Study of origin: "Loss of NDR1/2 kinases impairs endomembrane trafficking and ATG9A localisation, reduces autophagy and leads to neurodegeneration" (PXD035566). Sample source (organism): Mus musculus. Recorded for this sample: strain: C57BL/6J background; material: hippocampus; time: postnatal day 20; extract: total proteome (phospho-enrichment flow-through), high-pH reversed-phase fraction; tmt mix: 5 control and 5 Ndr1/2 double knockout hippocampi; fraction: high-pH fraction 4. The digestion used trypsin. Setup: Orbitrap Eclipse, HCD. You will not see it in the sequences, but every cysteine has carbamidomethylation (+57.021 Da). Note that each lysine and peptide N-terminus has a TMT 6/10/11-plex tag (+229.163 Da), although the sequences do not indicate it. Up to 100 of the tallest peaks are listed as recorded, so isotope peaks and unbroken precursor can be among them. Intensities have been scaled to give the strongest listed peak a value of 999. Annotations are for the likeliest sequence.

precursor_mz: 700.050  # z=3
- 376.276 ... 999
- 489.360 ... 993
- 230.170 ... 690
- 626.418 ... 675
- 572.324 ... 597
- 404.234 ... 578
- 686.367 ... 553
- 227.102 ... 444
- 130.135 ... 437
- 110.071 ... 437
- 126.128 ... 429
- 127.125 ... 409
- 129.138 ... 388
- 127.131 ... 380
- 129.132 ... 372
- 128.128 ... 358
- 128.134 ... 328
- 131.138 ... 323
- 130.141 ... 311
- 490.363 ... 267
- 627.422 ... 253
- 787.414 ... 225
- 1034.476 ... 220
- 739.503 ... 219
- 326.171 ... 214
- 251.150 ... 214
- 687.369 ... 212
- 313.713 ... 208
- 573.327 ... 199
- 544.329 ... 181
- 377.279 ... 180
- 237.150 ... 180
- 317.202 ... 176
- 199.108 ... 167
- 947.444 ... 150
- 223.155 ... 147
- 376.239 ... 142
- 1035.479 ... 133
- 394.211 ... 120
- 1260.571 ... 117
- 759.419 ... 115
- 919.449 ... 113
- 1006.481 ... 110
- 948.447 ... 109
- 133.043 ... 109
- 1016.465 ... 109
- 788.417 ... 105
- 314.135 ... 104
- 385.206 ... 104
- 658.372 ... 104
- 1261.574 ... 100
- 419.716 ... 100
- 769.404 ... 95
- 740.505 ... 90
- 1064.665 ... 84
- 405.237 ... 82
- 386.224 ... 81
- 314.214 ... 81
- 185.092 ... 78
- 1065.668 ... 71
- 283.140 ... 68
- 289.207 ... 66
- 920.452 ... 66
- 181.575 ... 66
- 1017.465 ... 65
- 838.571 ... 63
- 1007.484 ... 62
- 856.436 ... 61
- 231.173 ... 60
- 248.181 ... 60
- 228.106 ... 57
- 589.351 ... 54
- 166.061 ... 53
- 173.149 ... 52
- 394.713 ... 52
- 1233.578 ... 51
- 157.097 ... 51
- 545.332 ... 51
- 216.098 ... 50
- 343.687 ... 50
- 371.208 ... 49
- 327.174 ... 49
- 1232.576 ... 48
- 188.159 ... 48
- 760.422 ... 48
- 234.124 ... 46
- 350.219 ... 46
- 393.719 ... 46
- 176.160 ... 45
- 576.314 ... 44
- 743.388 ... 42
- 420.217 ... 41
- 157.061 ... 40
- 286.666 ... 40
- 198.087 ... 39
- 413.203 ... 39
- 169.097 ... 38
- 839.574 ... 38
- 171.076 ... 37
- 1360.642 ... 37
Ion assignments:
| m/z | ion |
|---|---|
| 110.071 | imm. H |
| 126.128 | reporter ion |
| 127.125 | reporter ion |
| 127.131 | reporter ion |
| 128.128 | reporter ion |
| 128.134 | reporter ion |
| 129.132 | reporter ion |
| 129.138 | reporter ion |
| 130.135 | reporter ion |
| 130.141 | reporter ion |
| 131.138 | reporter ion |
| 133.043 | imm. C(cam) |
| 157.097 | int(SP-CO) |
| 169.097 | int(PA) |
| 185.092 | int(SP) |
| 198.087 | int(NT-H2O) |
| 199.108 | int(PE-CO) |
| 216.098 | int(NT) |
| 223.155 | int(IH-CO) |
| 227.102 | int(PE) |
| 228.106 | int(PE) iso1 |
| 230.170 | cleaved tag |
| 231.173 | cleaved tag iso1 |
| 251.150 | int(IH) |
| 283.140 | int(PAN) |
| 289.207 | a1 |
| 313.713 | y3^2 |
| 314.135 | int(SPE) |
| 314.214 | y3^2 iso1 |
| 317.202 | b1 |
| 326.171 | int(PEV) |
| 327.174 | int(PEV) iso1 |
| 350.219 | int(VIH) |
| 376.239 | a2 |
| 376.276 | y1 |
| 377.279 | y1 iso1 |
| 386.224 | b2-H2O |
| 404.234 | b2 |
| 405.237 | b2 iso1 |
| 413.203 | int(SPEV) |
| 489.360 | y2 |
| 490.363 | y2 iso1 |
| 544.329 | a4 |
| 545.332 | a4 iso1 |
| 572.324 | b4 |
| 573.327 | b4 iso1 |
| 576.314 | int(PEVIH) |
| 626.418 | y3 |
| 627.422 | y3 iso1 |
| 658.372 | a5 |
| 686.367 | b5 |
| 687.369 | b5 iso1 |
| 739.503 | y4 |
| 740.505 | y4 iso1 |
| 759.419 | a6 |
| 760.422 | a6 iso1 |
| 769.404 | b6-H2O |
| 787.414 | b6 |
| 788.417 | b6 iso1 |
| 838.571 | y5 |
| 839.574 | y5 iso1 |
| 919.449 | a7 |
| 920.452 | a7 iso1 |
| 947.444 | b7 |
| 948.447 | b7 iso1 |
| 1006.481 | a8 |
| 1007.484 | a8 iso1 |
| 1016.465 | b8-H2O |
| 1017.465 | b8-H2O iso1 |
| 1034.476 | b8 |
| 1035.479 | b8 iso1 |
| 1064.665 | y7 |
| 1065.668 | y7 iso1 |
| 1232.576 | a10 |
| 1233.578 | a10 iso1 |
| 1260.571 | b10 |
| 1261.574 | b10 iso1 |
Suggested sequence: SSPANTCSPEVIHLK - near certain, 99%
Intensity explained: 92%; Cleavages seen: 12 of 14; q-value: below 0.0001; From protein: Diacylglycerol kinase beta (Dgkb, Q6NS52); Location: 121-135; Neutral mass: 2097.128 Da; Stretches of unproven order: P3-A4, P9-E10